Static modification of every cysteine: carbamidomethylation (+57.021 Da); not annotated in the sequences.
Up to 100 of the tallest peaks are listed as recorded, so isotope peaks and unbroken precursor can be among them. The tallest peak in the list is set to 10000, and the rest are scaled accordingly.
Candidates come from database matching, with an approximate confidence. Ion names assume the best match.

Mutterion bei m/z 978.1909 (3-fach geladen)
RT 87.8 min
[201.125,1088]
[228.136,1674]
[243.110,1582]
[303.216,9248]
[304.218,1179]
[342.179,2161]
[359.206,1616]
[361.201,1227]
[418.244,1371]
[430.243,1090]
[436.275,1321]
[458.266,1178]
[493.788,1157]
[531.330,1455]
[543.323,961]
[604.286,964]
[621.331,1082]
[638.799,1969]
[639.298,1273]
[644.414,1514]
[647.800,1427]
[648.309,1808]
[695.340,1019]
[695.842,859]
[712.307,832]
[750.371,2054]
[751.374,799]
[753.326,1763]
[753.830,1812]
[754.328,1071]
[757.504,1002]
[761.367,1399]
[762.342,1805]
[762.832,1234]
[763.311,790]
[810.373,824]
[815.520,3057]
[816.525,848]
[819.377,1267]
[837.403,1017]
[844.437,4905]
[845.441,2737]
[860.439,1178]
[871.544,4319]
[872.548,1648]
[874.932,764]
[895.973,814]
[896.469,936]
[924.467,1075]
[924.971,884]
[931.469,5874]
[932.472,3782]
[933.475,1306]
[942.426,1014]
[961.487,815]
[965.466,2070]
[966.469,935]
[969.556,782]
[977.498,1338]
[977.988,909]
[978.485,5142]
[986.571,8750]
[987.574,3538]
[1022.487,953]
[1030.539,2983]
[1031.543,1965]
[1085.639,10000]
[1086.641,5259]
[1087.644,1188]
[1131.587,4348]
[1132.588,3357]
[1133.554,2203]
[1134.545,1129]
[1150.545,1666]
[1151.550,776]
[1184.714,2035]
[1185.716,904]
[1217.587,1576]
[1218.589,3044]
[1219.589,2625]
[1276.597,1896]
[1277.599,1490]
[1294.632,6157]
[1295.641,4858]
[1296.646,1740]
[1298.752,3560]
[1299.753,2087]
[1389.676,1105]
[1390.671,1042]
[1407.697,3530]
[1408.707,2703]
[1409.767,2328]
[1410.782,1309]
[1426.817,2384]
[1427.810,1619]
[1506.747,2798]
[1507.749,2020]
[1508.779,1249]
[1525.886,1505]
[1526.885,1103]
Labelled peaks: 1085.639 (y9); 303.216 (y2); 986.571 (y8); 1086.641 (y9 iso1); 871.544 (y7); 1298.752 (y11); 987.574 (y8 iso1); 1407.697 (b13); 1506.747 (b14); 1408.707 (b13 iso1); 1426.817 (y12); 342.179 (VQN internal); 1299.753 (y11 iso1); 965.466 (b8); 750.371 (b6); 1184.714 (y10); 1507.749 (b14 iso1); 638.799 (b12-H2O(2+)); 1276.597 (b12-H2O); 228.136 (VQ internal); 1150.545 (b10); 872.548 (y7 iso1); 1427.810 (y12 iso1); 243.110 (QN internal); 644.414 (y5); 1525.886 (y13); 1277.599 (b12-H2O iso1); 531.330 (y4); 647.800 (b12(2+)); 418.244 (y3); 436.275 (y7(2+)); 639.298 (b12-H2O(2+) iso1); 1087.644 (y9 iso2); 304.218 (y2 iso1); 458.266 (b4); 493.788 (y8(2+)); 1389.676 (b13-H2O); 1526.885 (y13 iso1); 201.125 (SL internal); 621.331 (b5); 924.467 (b17(2+)); 1390.671 (b13-H2O iso1); 695.340 (b13-H2O(2+)); 837.403 (b7); 757.504 (y6); 604.286 (b11(2+)); 543.323 (y9(2+)); 1022.487 (b9); 966.469 (b8 iso1); 1185.716 (y10 iso1); 924.971 (b17(2+) iso1); 695.842 (b13-H2O(2+) iso1); 751.374 (b6 iso1); 969.556 (y8-NH3); 1151.550 (b10 iso1); 874.932 (b16(2+))
Match: KSLEYESQGQGSIVQNVVN(deam)NLIIDKR (confident, 98%)
Mods: deamidation on N19
Molecular formula: C126H210N36O44
Calculated mass: 2931.5302 Da
Precursor error: +7.1 ppm
Share of listed intensity explained: 55%
Backbone bonds with an ion: 21 of 25
Observed mass: 2931.551 Da

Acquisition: Origin (species): Bombyx mori. The proteins underwent trypsin digestion. Instrument and fragmentation method: Orbitrap Exploris 480, HCD.